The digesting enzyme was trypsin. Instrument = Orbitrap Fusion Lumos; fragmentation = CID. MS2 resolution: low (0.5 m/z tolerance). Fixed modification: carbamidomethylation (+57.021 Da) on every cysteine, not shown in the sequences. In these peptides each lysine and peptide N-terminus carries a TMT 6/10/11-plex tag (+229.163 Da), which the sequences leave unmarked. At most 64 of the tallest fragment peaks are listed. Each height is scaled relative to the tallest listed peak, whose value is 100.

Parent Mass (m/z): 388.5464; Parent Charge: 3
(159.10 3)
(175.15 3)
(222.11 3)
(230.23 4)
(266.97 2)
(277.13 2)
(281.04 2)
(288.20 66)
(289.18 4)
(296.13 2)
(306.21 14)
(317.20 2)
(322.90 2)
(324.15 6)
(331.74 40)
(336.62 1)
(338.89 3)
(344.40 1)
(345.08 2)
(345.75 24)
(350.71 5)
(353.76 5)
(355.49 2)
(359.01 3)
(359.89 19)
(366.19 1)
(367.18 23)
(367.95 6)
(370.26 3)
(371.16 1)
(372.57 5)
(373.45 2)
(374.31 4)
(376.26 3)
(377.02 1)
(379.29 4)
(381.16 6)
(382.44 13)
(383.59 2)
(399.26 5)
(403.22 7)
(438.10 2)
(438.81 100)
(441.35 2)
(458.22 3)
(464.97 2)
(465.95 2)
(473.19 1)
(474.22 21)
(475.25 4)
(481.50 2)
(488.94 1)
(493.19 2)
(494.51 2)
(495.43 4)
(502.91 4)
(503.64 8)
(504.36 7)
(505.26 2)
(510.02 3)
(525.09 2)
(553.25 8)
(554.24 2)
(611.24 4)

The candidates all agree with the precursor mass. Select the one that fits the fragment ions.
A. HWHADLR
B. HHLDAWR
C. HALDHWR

A, peptide HWHADLR. Matched b and y ions: 14 for A, 5 for B and 5 for C.

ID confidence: confident
Peak identities:
- 175.15: y1 +R
- 288.20: y2 +L
- 403.22: y3 +D
- 474.22: y4 +A
- 611.24: y5 +H
- 306.21: y5++
- 399.26: y6++ +W
- 367.18: b1 +H
- 553.25: b2 +W
- 345.75: b3++ +H
- 381.16: b4++ +A
- 438.81: b5++ +D
- 382.44: parent-H2O+++
- 159.10: imm(W)
- 475.25: y4 isotope
- 554.24: b2 isotope